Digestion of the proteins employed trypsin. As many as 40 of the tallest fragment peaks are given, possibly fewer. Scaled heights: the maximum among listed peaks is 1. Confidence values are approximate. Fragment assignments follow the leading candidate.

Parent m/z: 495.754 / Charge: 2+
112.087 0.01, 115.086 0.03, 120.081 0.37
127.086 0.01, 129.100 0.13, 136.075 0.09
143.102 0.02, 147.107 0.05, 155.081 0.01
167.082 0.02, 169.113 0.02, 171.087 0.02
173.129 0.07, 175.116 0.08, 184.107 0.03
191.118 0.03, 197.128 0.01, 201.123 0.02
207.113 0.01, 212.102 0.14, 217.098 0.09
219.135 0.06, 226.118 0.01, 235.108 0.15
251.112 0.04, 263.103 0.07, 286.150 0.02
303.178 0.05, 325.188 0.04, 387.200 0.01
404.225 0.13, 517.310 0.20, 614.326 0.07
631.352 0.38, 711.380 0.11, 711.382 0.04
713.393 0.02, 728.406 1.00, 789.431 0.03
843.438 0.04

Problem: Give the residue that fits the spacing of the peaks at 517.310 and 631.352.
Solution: The observed gap, 114.042, agrees with the residue mass of asparagine (N), 114.043.

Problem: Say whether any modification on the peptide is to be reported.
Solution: Modifications to report: none.

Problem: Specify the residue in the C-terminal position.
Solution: Arginine (R).

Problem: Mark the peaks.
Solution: 175.116 y(1) +R; 303.178 y(2) +Q; 404.225 y(3) +T; 517.310 y(4) +L; 631.352 y(5) +N; 728.406 y(6) +P; 843.438 y(7) +D; 263.103 b(2) +FD; 286.150 y(2)-NH3; 387.200 y(3)-NH3; 614.326 y(5)-NH3; 711.380 y(6)-NH3; 235.108 a(2); 184.107 int PN-CO; 212.102 int PN; 325.188 int PNL; 112.087 Imm-R-NH3; 120.081 Imm-F

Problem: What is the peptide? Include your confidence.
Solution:
1. FDPNLTQR 0.99

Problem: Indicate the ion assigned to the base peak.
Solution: Peak at m/z 728.406, assigned y(6): the last 6 residues (PNLTQR), charge 1+.

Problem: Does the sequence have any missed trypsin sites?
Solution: There are none.

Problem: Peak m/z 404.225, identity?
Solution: What appears at m/z 404.225 is y(3), namely the last 3 residues (TQR), charge 1+.